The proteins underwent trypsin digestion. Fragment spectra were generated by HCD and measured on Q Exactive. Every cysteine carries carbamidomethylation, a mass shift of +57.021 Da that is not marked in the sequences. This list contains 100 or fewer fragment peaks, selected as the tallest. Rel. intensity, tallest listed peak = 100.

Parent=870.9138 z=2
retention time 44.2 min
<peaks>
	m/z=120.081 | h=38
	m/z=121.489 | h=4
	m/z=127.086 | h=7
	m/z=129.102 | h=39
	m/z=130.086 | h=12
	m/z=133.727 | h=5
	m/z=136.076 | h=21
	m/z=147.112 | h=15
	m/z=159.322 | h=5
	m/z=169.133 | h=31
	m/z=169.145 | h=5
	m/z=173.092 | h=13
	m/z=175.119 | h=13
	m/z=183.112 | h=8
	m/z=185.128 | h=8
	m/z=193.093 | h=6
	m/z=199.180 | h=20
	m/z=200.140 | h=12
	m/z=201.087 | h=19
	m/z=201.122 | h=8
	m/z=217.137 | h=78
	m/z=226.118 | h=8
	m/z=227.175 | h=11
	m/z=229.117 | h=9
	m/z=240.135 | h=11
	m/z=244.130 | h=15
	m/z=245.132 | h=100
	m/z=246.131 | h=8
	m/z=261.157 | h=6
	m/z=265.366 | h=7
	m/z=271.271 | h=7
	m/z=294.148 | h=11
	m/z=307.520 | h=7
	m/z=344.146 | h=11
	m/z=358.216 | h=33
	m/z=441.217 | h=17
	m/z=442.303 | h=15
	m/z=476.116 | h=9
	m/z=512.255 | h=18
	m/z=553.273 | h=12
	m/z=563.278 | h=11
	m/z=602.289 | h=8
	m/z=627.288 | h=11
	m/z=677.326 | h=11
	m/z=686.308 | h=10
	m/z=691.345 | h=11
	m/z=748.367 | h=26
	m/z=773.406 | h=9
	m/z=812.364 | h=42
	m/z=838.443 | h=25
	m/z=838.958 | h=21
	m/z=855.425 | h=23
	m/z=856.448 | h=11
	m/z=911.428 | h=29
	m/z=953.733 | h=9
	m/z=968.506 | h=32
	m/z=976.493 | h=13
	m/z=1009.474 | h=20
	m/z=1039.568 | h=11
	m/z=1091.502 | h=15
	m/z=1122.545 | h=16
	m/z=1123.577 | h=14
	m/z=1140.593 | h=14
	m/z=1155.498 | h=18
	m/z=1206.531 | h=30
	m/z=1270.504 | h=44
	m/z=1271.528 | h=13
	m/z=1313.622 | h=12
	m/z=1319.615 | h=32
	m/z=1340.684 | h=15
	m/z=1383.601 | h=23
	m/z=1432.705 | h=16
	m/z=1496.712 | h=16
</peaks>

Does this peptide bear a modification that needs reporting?
Yes. On the peptide: oxidation on M14.

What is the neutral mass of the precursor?
The calculation (m/z − 1.00728) × 2 returns 1739.813 Da.

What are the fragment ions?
[(147.112, "y1 +K"), (294.148, "y2 +M[+15.9949]"), (441.217, "y3 +F"), (512.255, "y4 +A"), (627.288, "y5 +D"), (812.364, "y7 +AN"), (911.428, "y8 +V"), (1155.498, "y10 +DE"), (1383.601, "y12 +ID"), (1496.712, "y13 +I"), (245.132, "b2 +IM"), (358.216, "b3 +I"), (129.102, "y1-H2O"), (130.086, "y1-NH3"), (563.278, "y5-CH4SO"), (677.326, "y6-CH4SO"), (748.367, "y7-CH4SO"), (1091.502, "y10-CH4SO"), (1206.531, "y11-CH4SO"), (1319.615, "y12-CH4SO"), (1432.705, "y13-CH4SO"), (217.137, "a2"), (344.146, "internal-IDD"), (120.081, "imm F")]

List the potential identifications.
1. IMIIDDEVANDAFM[+15.9949]K [99%]

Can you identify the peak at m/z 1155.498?
Assignment for m/z 1155.498: y10, i.e. the last 10 residues (DEVANDAFMK), charge 1+.